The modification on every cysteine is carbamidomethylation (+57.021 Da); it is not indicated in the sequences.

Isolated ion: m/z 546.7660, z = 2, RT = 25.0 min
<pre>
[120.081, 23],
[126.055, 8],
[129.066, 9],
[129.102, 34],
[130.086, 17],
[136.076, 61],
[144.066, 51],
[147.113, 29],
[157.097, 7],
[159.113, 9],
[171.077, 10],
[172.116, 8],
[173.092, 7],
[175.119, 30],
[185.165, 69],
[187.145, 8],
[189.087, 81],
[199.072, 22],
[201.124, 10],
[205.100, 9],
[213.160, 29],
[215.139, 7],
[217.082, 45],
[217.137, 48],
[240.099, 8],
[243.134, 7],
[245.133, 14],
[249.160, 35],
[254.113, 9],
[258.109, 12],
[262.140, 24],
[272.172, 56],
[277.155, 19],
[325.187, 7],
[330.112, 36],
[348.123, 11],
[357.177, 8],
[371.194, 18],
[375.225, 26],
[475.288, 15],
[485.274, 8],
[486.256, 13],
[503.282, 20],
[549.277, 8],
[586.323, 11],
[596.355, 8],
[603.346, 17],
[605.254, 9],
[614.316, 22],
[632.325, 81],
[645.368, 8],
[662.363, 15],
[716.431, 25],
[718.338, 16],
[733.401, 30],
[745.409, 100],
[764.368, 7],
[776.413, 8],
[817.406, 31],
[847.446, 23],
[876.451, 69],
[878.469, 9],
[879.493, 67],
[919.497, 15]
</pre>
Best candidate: DTMIEQLDK, confident, 99%
Formula: C45H77N11O18S | Mass error: +0.5 ppm | Share of listed intensity explained: 43% | Bond coverage: 7 of 8 | Protein match: Centrobin (CNTROB, Q8N137) | Taxon: Homo sapiens | Measured neutral mass: 1091.517 Da | Order taken from the database: D1-T2
Fragment assignments:
<pre>
[120.081, 23] [unassigned],
[126.055, 8] [unassigned],
[129.066, 9] [unassigned],
[129.102, 34] [y1-H2O],
[130.086, 17] [y1-NH3],
[136.076, 61] [unassigned],
[144.066, 51] [unassigned],
[147.113, 29] [y1],
[157.097, 7] [unassigned],
[159.113, 9] [unassigned],
[171.077, 10] [unassigned],
[172.116, 8] [unassigned],
[173.092, 7] [unassigned],
[175.119, 30] [unassigned],
[185.165, 69] [unassigned],
[187.145, 8] [unassigned],
[189.087, 81] [a2],
[199.072, 22] [b2-H2O],
[201.124, 10] [unassigned],
[205.100, 9] [unassigned],
[213.160, 29] [unassigned],
[215.139, 7] [unassigned],
[217.082, 45] [b2],
[217.137, 48] [unassigned],
[240.099, 8] [unassigned],
[243.134, 7] [unassigned],
[245.133, 14] [unassigned],
[249.160, 35] [unassigned],
[254.113, 9] [unassigned],
[258.109, 12] [unassigned],
[262.140, 24] [y2],
[272.172, 56] [unassigned],
[277.155, 19] [unassigned],
[325.187, 7] [unassigned],
[330.112, 36] [b3-H2O],
[348.123, 11] [b3],
[357.177, 8] [internal-QLD],
[371.194, 18] [internal-IEQ],
[375.225, 26] [y3],
[475.288, 15] [unassigned],
[485.274, 8] [y4-H2O],
[486.256, 13] [y4-NH3],
[503.282, 20] [y4],
[549.277, 8] [unassigned],
[586.323, 11] [unassigned],
[596.355, 8] [unassigned],
[603.346, 17] [unassigned],
[605.254, 9] [unassigned],
[614.316, 22] [y5-H2O],
[632.325, 81] [y5],
[645.368, 8] [unassigned],
[662.363, 15] [unassigned],
[716.431, 25] [unassigned],
[718.338, 16] [unassigned],
[733.401, 30] [unassigned],
[745.409, 100] [y6],
[764.368, 7] [unassigned],
[776.413, 8] [unassigned],
[817.406, 31] [unassigned],
[847.446, 23] [unassigned],
[876.451, 69] [y7],
[878.469, 9] [unassigned],
[879.493, 67] [unassigned],
[919.497, 15] [unassigned]
</pre>

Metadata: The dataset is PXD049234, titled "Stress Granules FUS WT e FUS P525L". Sample from Homo sapiens. Sample details: material: stress granule immunoprecipitate; genotype: FUS P525L; treatment: anti-GFP pull-down (GFP-G3BP1); stress: sodium arsenite 0.5 mM. Proteolysis was carried out with trypsin. Acquired on Orbitrap Exploris 480 with HCD.